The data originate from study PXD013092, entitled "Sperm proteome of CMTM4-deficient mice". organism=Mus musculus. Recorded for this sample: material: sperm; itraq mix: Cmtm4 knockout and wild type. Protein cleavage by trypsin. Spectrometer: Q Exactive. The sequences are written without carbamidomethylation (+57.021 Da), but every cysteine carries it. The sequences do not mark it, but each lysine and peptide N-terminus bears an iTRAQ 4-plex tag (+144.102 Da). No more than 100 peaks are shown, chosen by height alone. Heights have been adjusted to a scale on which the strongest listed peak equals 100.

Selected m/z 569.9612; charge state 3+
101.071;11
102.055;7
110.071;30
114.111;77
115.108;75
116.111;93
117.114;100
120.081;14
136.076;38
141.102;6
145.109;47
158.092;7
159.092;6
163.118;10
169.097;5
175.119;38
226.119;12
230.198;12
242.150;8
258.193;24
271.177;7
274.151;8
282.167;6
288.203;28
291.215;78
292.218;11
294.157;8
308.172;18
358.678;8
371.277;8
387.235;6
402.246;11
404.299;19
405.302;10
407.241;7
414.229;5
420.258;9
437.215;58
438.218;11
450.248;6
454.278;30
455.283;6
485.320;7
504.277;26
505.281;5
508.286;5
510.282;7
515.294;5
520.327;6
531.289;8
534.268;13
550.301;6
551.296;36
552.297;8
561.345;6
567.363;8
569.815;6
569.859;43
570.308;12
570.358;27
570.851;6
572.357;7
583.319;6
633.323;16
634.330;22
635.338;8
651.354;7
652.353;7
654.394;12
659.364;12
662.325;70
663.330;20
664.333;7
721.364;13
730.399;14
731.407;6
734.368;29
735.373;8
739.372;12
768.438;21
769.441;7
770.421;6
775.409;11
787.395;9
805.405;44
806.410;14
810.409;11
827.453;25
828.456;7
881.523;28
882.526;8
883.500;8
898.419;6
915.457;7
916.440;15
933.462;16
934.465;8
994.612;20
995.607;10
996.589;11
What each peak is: 117.11 -> reporter; 116.11 -> reporter; 114.11 -> reporter; 115.11 -> reporter; 662.33 -> b4; 437.22 -> b2; 145.11 -> whole tag; 805.41 -> y7; 175.12 -> y1; 136.08 -> Y immonium; 734.37 -> y6; 288.20 -> y2; 504.28 -> y4; 634.33 -> a4; 663.33 -> b4 isotope; 308.17 -> b1; 933.46 -> y8; 633.32 -> y5; 916.44 -> y8-NH3; 806.41 -> y7 isotope; 534.27 -> b3; 101.07 -> Q immonium; 438.22 -> b2 isotope; 775.41 -> b5; 787.40 -> y7-H2O; 358.68 -> y6-H2O(2+); 635.34 -> a4 isotope; 735.37 -> y6 isotope; 934.47 -> y8 isotope; 158.09 -> y1-NH3; 271.18 -> y2-NH3; 102.06 -> E immonium; 664.33 -> b4 2nd isotope; 915.46 -> y8-H2O; 505.28 -> y4 isotope
Peptide matches: {"YEPQIQATESEIR": 0.99}
Mods: only the fixed ones; Monoisotopic mass: 1706.8597 Da; Precursor error: +1.2 ppm; Bonds covered: 11 of 12; From protein: Glycerol kinase 2 (Gk2, Q9WU65); Organism: Mus musculus; Neutral mass: 1706.862 Da